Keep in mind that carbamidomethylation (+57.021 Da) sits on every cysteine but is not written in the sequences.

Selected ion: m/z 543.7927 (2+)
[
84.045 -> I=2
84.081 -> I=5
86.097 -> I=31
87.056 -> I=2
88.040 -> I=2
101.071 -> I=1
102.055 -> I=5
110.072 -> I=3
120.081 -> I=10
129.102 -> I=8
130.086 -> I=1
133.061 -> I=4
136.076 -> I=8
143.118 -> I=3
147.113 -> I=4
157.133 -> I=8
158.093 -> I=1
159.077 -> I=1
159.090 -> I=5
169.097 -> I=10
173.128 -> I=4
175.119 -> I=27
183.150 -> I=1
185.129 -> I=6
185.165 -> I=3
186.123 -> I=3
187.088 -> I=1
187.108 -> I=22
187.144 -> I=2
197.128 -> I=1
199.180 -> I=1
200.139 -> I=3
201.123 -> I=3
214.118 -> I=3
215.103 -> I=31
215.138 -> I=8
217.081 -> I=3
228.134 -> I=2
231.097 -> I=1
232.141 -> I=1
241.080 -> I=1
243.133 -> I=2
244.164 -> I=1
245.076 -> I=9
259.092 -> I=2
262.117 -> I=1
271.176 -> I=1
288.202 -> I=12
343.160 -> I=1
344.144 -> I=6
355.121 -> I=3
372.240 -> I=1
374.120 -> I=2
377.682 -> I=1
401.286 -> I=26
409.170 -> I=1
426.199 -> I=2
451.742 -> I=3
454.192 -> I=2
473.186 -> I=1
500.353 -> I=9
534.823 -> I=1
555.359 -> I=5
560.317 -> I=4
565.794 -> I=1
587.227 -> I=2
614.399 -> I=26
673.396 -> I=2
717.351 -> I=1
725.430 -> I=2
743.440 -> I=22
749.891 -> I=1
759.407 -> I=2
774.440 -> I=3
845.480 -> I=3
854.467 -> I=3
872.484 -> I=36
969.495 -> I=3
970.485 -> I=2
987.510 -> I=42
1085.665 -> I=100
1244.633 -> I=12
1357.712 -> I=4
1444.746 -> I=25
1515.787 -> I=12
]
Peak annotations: 175.119 -> y(1) +R, 288.202 -> y(2) +I, 401.286 -> y(3) +L, 500.353 -> y(4) +V, 614.399 -> y(5) +N, 743.440 -> y(6) +E, 872.484 -> y(7) +E, 987.510 -> y(8) +D, 215.103 -> b(2) +VD, 344.144 -> b(3) +E, 473.186 -> b(4) +E, 587.227 -> b(5) +N, 158.093 -> y(1)-NH3, 271.176 -> y(2)-NH3, 725.430 -> y(6)-H2O, 854.467 -> y(7)-H2O, 969.495 -> y(8)-H2O, 970.485 -> y(8)-NH3, 187.108 -> a(2), 186.123 -> int NV-CO, 214.118 -> int NV, 217.081 -> int DE-CO, 231.097 -> int EE-CO, 241.080 -> int EE-H2O, 245.076 -> int DE, 259.092 -> int EE, 343.160 -> int ENV, 374.120 -> int DEE, 84.045 -> immonium E-H2O, 86.097 -> immonium L/I, 87.056 -> immonium N, 88.040 -> immonium D, 102.055 -> immonium E
Proposed peptide: VDEENVLIR
Est. probability: 0.99
Runners-up: n/a
Modified residues: none
Precursor error: -0.8 ppm
Share of listed intensity explained: 53%
Cleavages seen: 8 of 8
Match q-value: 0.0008
Neutral mass: 1085.571 Da
Residues whose order the peaks leave open: none

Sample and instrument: Organism(s): Arabidopsis thaliana. Sample details: strain: Col-0; material: root; treatment: biotin 150 µM, 1 h; extract: streptavidin pull-down of biotinylated proteins. Enzymatic digestion was performed using trypsin. Instrument used: Q Exactive HF. Fragment peaks have been charge-reduced to 1+ wherever their charge could be determined.